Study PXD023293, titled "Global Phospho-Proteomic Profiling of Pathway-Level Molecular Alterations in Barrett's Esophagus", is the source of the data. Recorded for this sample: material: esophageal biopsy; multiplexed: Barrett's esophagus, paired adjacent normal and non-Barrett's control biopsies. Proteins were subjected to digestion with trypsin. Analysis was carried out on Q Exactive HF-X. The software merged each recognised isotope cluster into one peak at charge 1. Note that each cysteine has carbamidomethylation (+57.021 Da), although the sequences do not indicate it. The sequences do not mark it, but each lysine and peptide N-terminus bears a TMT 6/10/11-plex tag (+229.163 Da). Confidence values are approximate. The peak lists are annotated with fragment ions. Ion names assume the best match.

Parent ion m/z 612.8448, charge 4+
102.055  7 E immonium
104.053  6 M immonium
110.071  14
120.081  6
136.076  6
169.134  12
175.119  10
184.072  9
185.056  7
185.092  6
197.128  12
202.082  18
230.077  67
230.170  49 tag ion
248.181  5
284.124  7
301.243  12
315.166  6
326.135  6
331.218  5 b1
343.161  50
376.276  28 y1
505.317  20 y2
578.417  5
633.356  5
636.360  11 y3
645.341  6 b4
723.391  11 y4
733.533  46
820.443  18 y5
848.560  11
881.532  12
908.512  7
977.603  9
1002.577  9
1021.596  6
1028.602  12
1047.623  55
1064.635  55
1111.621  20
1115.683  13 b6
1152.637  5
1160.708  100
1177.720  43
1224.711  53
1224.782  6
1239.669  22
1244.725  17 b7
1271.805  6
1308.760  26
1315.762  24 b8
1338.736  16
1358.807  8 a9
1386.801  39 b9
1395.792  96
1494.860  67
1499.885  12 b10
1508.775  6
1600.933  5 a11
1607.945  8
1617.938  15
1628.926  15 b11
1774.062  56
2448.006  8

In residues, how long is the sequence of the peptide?
It contains 16 residues.

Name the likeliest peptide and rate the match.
{"TGQELKEAALEPSMEK": 0.99}

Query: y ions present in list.
y1, y2, y3, y4 and y5.

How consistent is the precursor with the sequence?
The expected m/z is 612.8460, making the error -2.0 ppm.

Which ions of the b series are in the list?
b1, b4, b6, b7, b8, b9, b10 and b11.

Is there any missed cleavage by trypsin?
Total missed: 1 (after K6).